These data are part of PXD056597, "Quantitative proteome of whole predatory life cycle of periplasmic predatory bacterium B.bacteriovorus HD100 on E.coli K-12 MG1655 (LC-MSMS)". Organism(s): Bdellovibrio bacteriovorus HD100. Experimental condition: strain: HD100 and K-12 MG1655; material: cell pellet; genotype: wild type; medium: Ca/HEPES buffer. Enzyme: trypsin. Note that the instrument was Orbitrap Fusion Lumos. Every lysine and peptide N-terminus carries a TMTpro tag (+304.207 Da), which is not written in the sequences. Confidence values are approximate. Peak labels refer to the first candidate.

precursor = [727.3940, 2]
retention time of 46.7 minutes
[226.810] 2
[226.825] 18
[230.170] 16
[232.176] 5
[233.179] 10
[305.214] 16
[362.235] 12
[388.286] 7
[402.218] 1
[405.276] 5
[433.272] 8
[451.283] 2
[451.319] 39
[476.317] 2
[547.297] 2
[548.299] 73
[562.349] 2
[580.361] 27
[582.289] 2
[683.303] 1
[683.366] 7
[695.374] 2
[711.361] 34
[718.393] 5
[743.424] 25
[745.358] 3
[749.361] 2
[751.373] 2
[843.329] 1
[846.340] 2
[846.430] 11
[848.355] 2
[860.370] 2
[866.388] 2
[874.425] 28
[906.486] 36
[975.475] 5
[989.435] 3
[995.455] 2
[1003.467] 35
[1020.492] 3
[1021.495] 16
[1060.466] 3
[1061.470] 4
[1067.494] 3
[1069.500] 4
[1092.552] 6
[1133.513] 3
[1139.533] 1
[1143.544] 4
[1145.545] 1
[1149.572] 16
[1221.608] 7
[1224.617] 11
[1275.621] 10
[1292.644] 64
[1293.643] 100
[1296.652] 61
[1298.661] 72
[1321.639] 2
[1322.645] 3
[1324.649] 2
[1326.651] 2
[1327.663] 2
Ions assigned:
- intact tag, 305.214
- b1, 362.235
- a2, 405.276
- b2, 433.272
- y1, 451.319
- b3, 548.299
- y2-H2O, 562.349
- y2, 580.361
- a4, 683.366
- b4, 711.361
- parent-H2O 2+, 718.393
- y3, 743.424
- a5, 846.430
- b5, 874.425
- y4, 906.486
- a6, 975.475
- b6, 1003.467
- y6, 1092.552
Assignment: GADYYEK, 0.99
Protein's organism: Bdellovibrio bacteriovorus
Observed mass: 1452.773 Da
Residues whose order the peaks leave open: none